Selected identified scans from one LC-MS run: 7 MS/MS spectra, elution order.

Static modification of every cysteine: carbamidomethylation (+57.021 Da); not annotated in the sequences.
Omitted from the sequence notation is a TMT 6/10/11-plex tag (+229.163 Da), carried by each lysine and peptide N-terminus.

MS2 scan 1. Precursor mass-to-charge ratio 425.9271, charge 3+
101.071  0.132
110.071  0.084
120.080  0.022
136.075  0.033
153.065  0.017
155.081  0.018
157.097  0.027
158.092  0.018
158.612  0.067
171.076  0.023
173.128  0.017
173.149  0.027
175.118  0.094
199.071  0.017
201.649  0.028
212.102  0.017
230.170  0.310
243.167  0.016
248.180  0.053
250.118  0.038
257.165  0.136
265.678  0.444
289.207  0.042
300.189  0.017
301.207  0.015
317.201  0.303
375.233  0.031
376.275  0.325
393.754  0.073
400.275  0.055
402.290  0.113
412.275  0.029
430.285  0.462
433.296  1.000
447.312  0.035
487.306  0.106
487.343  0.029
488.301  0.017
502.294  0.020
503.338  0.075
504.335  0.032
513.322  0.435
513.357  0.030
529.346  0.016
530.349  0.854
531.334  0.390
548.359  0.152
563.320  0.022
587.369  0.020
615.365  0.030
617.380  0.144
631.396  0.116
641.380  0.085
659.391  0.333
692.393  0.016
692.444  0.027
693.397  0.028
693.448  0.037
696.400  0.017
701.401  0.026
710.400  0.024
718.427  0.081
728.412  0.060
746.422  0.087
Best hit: SLTQSPGK [0.99]
Annotated peaks:
| m/z | ion |
|---|---|
| 433.30 | y2 |
| 530.35 | y3 |
| 430.29 | b2 |
| 265.68 | y3++ |
| 513.32 | b3-H2O |
| 531.33 | b3 |
| 659.39 | b4 |
| 376.28 | y1 |
| 230.17 | intact tag |
| 317.20 | b1 |
| 617.38 | y4 |
| 257.17 | y3-NH3++ |
| 101.07 | imm. Q |
| 631.40 | a4 |
| 402.29 | a2 |
| 746.42 | b5 |
| 641.38 | b4-H2O |
| 718.43 | a5 |
| 503.34 | a3 |
| 728.41 | b5-H2O |
| 289.21 | a1 |
| 412.28 | b2-H2O |
| 155.08 | int PG |
| 300.19 | y4-H2O++ |

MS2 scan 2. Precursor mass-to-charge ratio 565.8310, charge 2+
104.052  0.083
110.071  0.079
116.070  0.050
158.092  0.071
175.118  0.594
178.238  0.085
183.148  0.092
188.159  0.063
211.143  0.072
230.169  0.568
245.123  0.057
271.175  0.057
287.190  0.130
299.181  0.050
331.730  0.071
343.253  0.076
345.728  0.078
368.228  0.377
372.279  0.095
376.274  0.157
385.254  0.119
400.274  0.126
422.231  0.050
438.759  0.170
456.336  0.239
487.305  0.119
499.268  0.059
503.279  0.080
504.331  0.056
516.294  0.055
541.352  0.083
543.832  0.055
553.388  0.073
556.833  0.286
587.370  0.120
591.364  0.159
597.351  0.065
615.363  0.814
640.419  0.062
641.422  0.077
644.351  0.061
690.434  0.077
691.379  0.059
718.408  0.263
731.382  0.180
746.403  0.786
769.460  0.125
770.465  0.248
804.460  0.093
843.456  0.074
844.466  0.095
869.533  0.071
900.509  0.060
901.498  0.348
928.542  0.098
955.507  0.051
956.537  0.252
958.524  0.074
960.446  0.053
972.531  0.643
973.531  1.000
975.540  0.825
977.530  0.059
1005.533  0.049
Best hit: GISQMPLR [0.99]
Annotated peaks:
| m/z | ion |
|---|---|
| 615.36 | b4 |
| 746.40 | b5 |
| 175.12 | y1 |
| 230.17 | intact tag |
| 368.23 | y3-NH3 |
| 718.41 | a5 |
| 956.54 | b7 |
| 731.38 | y6 |
| 287.19 | b1 |
| 400.27 | b2 |
| 587.37 | a4 |
| 487.31 | b3 |
| 385.25 | y3 |
| 928.54 | a7 |
| 844.47 | y7 |
| 372.28 | a2 |
| 104.05 | imm. M |
| 843.46 | b6 |
| 158.09 | y1-NH3 |
| 597.35 | b4-H2O |
| 644.35 | y5 |
| 499.27 | y4-NH3 |
| 271.18 | y2-NH3 |
| 516.29 | y4 |

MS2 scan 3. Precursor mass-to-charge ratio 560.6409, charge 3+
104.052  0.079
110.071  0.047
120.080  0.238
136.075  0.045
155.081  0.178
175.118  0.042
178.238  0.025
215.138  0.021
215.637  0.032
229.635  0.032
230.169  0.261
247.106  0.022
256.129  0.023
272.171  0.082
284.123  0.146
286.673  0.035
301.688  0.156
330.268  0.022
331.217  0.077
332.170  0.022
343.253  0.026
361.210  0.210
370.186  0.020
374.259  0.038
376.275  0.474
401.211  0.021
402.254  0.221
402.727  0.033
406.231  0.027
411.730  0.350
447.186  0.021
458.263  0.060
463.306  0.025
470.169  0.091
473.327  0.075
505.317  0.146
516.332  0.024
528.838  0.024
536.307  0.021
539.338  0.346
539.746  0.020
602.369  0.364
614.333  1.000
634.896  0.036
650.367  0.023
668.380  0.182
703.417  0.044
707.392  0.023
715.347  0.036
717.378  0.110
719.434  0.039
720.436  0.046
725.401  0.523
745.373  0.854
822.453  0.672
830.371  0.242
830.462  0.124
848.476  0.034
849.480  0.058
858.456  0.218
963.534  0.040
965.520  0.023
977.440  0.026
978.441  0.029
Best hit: TAPDMIPGEYK [0.99]
Annotated peaks:
| m/z | ion |
|---|---|
| 614.33 | b4 |
| 745.37 | b5 |
| 822.45 | y5 |
| 725.40 | y4 |
| 376.28 | y1 |
| 411.73 | y5++ |
| 539.34 | y2 |
| 230.17 | intact tag |
| 402.25 | b2 |
| 858.46 | b6 |
| 668.38 | y3 |
| 155.08 | int PG |
| 284.12 | int APD |
| 830.46 | a6 |
| 717.38 | a5 |
| 104.05 | imm. M |
| 331.22 | b1 |
| 136.08 | imm. Y |
| 374.26 | a2 |
| 402.73 | y5-H2O++ |
| 650.37 | y3-H2O |
| 707.39 | y4-H2O |
| 447.19 | int PGEY |

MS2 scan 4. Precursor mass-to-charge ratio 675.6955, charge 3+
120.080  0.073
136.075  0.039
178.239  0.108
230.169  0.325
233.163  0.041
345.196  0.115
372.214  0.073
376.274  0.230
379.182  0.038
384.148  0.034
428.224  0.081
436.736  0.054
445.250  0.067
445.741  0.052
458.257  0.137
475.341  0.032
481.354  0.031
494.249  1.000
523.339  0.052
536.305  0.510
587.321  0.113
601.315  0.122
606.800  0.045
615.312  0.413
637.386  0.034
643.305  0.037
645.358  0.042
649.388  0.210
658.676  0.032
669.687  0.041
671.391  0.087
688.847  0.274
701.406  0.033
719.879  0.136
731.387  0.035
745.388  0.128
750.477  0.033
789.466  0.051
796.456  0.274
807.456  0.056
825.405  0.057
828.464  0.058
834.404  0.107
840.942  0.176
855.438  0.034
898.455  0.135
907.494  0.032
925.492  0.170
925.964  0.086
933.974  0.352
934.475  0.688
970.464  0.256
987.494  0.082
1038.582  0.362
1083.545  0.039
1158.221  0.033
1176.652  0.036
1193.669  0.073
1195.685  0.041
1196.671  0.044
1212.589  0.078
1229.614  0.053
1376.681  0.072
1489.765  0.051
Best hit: DIEREDIEFICK [0.99]
Annotated peaks:
| m/z | ion |
|---|---|
| 494.25 | b6++ |
| 536.31 | y2 |
| 615.31 | b8++ |
| 1038.58 | y6 |
| 230.17 | intact tag |
| 688.85 | b9++ |
| 796.46 | y4 |
| 970.46 | b6-NH3 |
| 376.27 | y1 |
| 649.39 | y3 |
| 840.94 | y11++ |
| 925.49 | y5 |
| 719.88 | y9++ |
| 745.39 | b10++ |
| 345.20 | b1 |
| 587.32 | b3 |
| 987.49 | b6 |
| 428.22 | b5-NH3++ |
| 1212.59 | b8-NH3 |
| 120.08 | imm. F |
| 372.21 | b4++ |
| 1376.68 | b9 |
| 825.41 | b11++ |
| 436.74 | b5++ |
| 1229.61 | b8 |
| 1489.77 | b10 |
| 606.80 | b8-NH3++ |
| 669.69 | parent-H2O+++ |
| 1083.55 | b7-NH3 |
| 855.44 | b5-NH3 |
| 907.49 | y5-H2O |

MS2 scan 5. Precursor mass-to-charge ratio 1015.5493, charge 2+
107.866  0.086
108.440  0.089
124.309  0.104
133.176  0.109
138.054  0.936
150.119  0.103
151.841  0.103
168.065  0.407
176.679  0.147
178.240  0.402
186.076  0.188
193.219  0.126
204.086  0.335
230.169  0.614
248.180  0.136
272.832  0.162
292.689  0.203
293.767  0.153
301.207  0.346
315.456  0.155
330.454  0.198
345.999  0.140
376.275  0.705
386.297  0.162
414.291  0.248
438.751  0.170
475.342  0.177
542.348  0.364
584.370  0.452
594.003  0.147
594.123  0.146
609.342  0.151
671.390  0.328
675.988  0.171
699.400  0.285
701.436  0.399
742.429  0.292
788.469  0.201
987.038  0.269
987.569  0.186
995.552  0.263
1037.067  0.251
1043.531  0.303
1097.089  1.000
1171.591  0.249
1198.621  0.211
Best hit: AIQEAWDQASPEVK [0.99]
Annotated peaks:
| m/z | ion |
|---|---|
| 376.28 | y1 |
| 230.17 | intact tag |
| 701.44 | y4 |
| 542.35 | b3 |
| 301.21 | b1 |
| 671.39 | b4 |
| 1043.53 | b7 |
| 742.43 | b5 |
| 1171.59 | b8 |
| 414.29 | b2 |
| 788.47 | y5 |
| 987.57 | y7 |
| 475.34 | y2 |
| 386.30 | a2 |

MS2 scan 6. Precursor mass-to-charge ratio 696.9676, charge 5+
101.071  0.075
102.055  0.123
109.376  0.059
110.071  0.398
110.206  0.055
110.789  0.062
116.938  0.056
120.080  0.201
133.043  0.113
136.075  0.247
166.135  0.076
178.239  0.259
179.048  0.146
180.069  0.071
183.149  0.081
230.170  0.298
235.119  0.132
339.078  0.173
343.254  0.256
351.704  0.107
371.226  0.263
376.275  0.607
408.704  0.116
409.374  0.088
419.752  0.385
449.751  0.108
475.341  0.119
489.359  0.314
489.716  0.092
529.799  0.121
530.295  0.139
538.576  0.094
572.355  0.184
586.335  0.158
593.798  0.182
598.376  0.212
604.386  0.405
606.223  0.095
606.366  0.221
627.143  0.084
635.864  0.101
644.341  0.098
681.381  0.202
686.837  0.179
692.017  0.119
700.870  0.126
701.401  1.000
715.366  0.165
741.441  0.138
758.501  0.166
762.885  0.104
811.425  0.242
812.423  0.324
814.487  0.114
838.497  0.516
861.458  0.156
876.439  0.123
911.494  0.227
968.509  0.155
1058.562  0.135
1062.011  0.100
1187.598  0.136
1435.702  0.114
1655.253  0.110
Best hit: LGTAEIEDSMASHPAVAETAVIGYPHDIK [0.90]
Annotated peaks:
| m/z | ion |
|---|---|
| 701.40 | b5 |
| 376.28 | y1 |
| 838.50 | y5 |
| 604.39 | y3 |
| 110.07 | imm. H |
| 419.75 | y5++ |
| 489.36 | y2 |
| 230.17 | intact tag |
| 371.23 | y4++ |
| 343.25 | b1 |
| 136.08 | imm. Y |
| 572.36 | b4 |
| 586.34 | y8++ |
| 741.44 | y4 |
| 1058.56 | b8 |
| 235.12 | int HP |
| 102.06 | imm. E |
| 529.80 | y7++ |
| 814.49 | b6 |
| 635.86 | y9++ |

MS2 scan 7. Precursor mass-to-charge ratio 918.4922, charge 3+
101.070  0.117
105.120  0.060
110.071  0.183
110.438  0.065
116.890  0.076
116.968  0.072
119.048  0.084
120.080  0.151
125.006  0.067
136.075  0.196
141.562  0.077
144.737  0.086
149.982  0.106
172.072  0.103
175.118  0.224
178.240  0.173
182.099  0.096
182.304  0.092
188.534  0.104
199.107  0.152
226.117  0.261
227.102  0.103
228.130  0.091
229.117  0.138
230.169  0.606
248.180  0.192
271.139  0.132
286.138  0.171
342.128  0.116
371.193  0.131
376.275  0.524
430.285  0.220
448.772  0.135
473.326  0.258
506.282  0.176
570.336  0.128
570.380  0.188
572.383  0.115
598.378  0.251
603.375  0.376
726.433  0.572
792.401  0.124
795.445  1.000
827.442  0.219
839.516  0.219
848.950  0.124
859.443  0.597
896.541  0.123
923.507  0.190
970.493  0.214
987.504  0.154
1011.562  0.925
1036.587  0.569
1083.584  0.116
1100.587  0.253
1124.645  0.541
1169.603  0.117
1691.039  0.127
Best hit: LSPAQLGDICVGNVLQPGAGAIM[+15.9949]AR [0.98]
Annotated peaks:
| m/z | ion |
|---|---|
| 795.45 | y9-CH4SO |
| 1011.56 | b8 |
| 230.17 | intact tag |
| 859.44 | y9 |
| 726.43 | b5 |
| 1036.59 | y11-CH4SO |
| 1124.65 | b9 |
| 226.12 | int PGA |
| 1100.59 | y11 |
| 598.38 | b4 |
| 175.12 | y1 |
| 430.29 | b2 |
| 839.52 | b6 |
| 923.51 | y10-CH4SO |
| 570.38 | a4 |
| 286.14 | int LGD |
| 987.50 | y10 |
| 271.14 | int VGN |
| 570.34 | y6-CH4SO |
| 896.54 | b7 |
| 101.07 | imm. Q |

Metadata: The sample comes from Felis catus. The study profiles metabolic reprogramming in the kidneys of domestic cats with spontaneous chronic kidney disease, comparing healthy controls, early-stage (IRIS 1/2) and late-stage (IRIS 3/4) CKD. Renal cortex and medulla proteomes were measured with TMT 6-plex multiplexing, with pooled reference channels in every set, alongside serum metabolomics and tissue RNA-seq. Enzymatic digestion was performed using trypsin. Note that the instrument was Orbitrap Fusion Lumos.